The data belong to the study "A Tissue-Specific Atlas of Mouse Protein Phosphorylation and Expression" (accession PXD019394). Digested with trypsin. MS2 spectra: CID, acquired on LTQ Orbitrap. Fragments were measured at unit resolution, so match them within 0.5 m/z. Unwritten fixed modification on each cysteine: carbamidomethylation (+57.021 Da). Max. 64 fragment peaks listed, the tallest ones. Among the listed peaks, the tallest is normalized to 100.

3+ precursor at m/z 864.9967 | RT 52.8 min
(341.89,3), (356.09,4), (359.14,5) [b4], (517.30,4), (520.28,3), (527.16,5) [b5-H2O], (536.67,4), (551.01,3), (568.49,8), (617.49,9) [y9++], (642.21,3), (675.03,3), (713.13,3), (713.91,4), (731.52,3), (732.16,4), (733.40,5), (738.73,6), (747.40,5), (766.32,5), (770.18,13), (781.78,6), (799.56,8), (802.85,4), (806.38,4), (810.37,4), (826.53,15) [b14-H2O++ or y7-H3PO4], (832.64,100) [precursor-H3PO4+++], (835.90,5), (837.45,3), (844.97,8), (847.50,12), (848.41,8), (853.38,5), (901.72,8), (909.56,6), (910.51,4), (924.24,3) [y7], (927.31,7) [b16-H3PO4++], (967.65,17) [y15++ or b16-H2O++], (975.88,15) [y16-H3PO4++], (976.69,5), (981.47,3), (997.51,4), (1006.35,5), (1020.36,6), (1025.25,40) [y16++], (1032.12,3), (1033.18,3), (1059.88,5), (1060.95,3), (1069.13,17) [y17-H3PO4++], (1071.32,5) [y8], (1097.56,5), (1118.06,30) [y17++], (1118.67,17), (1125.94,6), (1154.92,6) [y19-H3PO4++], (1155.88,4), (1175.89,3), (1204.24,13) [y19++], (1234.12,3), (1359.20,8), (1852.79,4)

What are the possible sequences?
ADGDWDDQEVLDYFS(ph)DKES(ph)AK
Probability: 98%
Could also be: -

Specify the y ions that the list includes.
y7, y8, y9, y16, y17 and y19.